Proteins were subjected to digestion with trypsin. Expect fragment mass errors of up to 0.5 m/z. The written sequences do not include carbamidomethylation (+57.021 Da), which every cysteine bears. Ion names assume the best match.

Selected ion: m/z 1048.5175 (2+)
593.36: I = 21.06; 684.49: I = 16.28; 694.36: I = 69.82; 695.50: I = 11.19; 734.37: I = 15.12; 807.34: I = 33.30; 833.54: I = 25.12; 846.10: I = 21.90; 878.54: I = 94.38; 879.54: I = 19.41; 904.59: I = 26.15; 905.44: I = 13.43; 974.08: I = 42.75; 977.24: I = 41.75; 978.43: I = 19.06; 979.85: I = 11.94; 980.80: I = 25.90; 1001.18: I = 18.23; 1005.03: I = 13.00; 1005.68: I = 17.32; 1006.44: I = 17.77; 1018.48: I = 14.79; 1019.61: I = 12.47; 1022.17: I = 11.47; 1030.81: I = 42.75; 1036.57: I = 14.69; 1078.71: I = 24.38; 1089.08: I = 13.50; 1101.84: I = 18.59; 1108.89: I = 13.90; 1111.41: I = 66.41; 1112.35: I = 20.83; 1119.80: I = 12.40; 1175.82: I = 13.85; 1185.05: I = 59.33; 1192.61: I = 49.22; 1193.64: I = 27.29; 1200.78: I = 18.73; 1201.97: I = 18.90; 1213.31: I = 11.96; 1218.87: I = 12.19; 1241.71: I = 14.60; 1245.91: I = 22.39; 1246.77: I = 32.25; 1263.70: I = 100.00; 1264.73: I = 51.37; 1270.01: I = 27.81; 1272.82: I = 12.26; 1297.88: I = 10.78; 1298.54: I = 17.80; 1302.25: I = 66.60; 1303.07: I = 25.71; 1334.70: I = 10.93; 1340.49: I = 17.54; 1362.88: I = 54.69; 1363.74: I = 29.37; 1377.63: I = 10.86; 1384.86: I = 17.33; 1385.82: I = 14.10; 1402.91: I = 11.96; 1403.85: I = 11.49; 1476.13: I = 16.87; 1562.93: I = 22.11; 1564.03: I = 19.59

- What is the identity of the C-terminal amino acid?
  R, that is, arginine.

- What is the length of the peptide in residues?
  Residue count: 20.

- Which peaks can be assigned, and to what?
  * 593.36 = y5
* 694.36 = y6 +T
* 807.34 = y7 +L
* 878.54 = y8 +A
* 1078.71 = y10 +TV
* 1192.61 = y11 +N
* 1263.70 = y12 +A
* 1362.88 = y13 +V
* 1562.93 = y15 +SL
* 734.37 = b7
* 833.54 = b8 +V
* 904.59 = b9 +A
* 1018.48 = b10 +N
* 1119.80 = b11 +T
* 1218.87 = b12 +V
* 1402.91 = b14 +AL
* 1200.78 = b12-H2O
* 1272.82 = b13-NH3
* 1384.86 = b14-H2O
* 695.50 = y6+i
* 879.54 = y8+i
* 905.44 = b9+i
* 1193.64 = y11+i
* 1264.73 = y12+i
* 1363.74 = y13+i
* 1403.85 = b14+i
* 1564.03 = y15+i

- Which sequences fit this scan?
  YPAAMSLVANTVALTCNSGR (confidence 99%)

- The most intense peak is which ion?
  Assignment for m/z 1263.70: y12, i.e. the last 12 residues (ANTVALTCNSGR), charge 1+.

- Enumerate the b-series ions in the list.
  b7, b8, b9, b10, b11, b12 and b14.